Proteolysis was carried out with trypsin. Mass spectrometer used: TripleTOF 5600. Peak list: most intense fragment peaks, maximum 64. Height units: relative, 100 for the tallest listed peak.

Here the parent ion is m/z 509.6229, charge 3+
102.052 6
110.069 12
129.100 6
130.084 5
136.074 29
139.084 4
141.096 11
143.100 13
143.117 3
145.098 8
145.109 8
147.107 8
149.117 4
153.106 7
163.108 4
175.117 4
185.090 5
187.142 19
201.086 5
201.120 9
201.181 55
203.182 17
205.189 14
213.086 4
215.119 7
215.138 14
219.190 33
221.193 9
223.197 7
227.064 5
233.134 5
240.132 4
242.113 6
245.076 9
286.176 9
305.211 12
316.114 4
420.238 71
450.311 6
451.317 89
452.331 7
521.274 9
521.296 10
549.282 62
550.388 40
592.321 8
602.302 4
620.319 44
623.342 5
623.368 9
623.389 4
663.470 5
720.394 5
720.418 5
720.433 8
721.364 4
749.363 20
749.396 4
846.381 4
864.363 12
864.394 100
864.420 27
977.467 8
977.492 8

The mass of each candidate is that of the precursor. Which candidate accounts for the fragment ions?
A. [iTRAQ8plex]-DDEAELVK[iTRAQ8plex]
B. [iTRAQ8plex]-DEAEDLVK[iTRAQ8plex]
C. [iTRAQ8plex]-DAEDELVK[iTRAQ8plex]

Best fit: B

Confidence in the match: secure, 99%
Labelled peaks:
| m/z | ion |
|---|---|
| 201.086 | internal EA |
| 227.064 | internal ED-H2O |
| 245.076 | internal ED |
| 305.211 | cleaved tag |
| 316.114 | internal AED |
| 420.238 | b(1) |
| 451.317 | y(1) |
| 521.296 | a(2) |
| 549.282 | b(2) |
| 550.388 | y(2) |
| 592.321 | a(3) |
| 602.302 | b(3)-H2O |
| 620.319 | b(3) |
| 663.470 | y(3) |
| 721.364 | a(4) |
| 749.363 | b(4) |
| 846.381 | b(5)-H2O |
| 864.394 | b(5) |
| 977.467 | b(6) |